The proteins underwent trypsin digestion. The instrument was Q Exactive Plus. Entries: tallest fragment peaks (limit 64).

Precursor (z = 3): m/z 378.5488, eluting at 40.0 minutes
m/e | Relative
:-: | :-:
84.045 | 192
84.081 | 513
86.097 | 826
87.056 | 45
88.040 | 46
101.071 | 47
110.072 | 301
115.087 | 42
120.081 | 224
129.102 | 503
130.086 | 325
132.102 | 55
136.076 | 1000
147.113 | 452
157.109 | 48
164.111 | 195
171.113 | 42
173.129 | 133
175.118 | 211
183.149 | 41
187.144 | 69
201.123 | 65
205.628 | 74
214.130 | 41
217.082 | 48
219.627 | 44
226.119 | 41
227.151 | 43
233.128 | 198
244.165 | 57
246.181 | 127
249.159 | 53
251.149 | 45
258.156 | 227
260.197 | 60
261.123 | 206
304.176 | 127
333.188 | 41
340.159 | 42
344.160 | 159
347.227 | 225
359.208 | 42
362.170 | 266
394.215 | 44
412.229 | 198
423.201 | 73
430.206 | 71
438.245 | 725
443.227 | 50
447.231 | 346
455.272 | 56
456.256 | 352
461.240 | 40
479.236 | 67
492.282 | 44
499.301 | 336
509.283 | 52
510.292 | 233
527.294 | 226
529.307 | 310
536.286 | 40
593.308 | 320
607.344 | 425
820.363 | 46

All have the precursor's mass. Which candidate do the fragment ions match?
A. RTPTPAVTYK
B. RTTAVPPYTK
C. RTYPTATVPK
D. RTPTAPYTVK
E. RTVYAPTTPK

Candidate D.

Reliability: very strong
Ions assigned:
ion	m/z
Imm-K-NH3	84.081
y1-H2O	129.102
y1-NH3	130.086
Imm-Y	136.076
y1	147.113
b4-H2O++	219.627
y2	246.181
b2	258.156
y5++	304.176
int. PYT-H2O	344.160
y3	347.227
int. PYT	362.170
b4-H2O	438.245
b4	456.256
int. PYTV	461.240
y4-H2O	492.282
a5	499.301
b5-H2O	509.283
y4	510.292
b5	527.294
y5	607.344